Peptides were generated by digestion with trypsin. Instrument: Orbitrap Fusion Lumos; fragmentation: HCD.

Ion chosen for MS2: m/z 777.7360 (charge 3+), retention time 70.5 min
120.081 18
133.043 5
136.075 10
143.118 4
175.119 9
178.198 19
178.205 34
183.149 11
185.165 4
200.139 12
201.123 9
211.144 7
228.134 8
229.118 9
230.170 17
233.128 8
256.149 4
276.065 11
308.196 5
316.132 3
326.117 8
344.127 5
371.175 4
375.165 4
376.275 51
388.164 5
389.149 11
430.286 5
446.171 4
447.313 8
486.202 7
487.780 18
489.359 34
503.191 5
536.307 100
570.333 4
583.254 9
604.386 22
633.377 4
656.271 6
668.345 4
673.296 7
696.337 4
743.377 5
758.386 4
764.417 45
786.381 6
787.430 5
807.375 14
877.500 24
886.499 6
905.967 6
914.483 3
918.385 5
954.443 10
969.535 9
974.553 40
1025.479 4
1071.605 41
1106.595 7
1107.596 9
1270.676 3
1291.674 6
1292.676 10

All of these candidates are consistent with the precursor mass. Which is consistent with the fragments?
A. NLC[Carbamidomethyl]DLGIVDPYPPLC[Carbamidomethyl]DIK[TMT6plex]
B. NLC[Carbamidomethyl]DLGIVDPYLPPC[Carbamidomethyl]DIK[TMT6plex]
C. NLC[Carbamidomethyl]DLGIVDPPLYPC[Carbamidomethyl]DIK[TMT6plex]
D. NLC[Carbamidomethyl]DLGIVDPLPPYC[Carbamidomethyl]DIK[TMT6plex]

Option: A; peptide: NLC[Carbamidomethyl]DLGIVDPYPPLC[Carbamidomethyl]DIK[TMT6plex].

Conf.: 0.99
Identified fragments: 536.307 is y7++ | 376.275 is y1 | 764.417 is y4 | 1071.605 is y7 | 974.553 is y6 | 489.359 is y2 | 877.500 is y5 | 604.386 is y3 | 487.780 is y6++ | 230.170 is whole tag | 200.139 is a2 | 276.065 is int C[Carbamidomethyl]D | 183.149 is int PL-CO | 389.149 is int LC[Carbamidomethyl]D | 136.075 is Imm-Y | 201.123 is int DL-CO | 583.254 is int PPLC[Carbamidomethyl]D | 229.118 is int DL | 228.134 is b2 | 673.296 is b6 | 486.202 is int PLC[Carbamidomethyl]D | 211.144 is int PL | 656.271 is b6-NH3 | 786.381 is b7 | 133.043 is Imm-C(cam) | 503.191 is b4 | 388.164 is b3 | 308.196 is int PPL | 371.175 is int PLC[Carbamidomethyl] | 758.386 is a7 | 446.171 is int C[Carbamidomethyl]DLG | 696.337 is int PPLC[Carbamidomethyl]DI